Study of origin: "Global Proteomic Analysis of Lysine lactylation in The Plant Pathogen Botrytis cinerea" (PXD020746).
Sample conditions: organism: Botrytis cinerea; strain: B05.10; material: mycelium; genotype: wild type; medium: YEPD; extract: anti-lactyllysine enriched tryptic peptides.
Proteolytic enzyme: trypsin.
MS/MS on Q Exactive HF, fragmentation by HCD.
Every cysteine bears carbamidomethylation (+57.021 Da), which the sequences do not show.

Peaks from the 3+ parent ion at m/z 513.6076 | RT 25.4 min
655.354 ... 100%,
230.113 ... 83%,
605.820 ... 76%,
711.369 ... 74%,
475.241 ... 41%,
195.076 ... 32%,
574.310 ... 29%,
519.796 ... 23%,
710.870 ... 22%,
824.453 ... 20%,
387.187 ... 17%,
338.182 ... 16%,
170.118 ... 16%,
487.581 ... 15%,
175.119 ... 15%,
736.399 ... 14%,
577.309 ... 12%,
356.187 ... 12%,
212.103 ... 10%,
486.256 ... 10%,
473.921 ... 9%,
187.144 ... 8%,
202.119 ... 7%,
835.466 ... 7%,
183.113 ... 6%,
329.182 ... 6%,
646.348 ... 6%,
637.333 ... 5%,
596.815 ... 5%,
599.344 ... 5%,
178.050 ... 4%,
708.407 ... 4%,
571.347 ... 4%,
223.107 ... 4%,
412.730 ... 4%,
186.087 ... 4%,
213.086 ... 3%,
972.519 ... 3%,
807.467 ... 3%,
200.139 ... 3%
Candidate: TQVGDK[+86.0368]IHVHYR
Confidence: 0.90
Calculated monoisotopic mass: 1537.8001 Da; Intensity explained: 80%; Bond coverage: 10 of 11; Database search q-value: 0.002
Fragment ions:
y10^2	655.354
b2	230.113
y9^2	605.820
y5	711.369
y3	475.241
y4	574.310
y7^2	519.796
y11-NH3^2	710.870
y6	824.453
int(GDK[+86.0368])	387.187
y2	338.182
y1	175.119
y8^2	577.309
y5^2	356.187
b2-H2O	212.103
int(VGDK[+86.0368])	486.256
a2	202.119
b3	329.182
y10-H2O^2	646.348
y9-H2O^2	596.815
y6^2	412.730
b2-NH3	213.086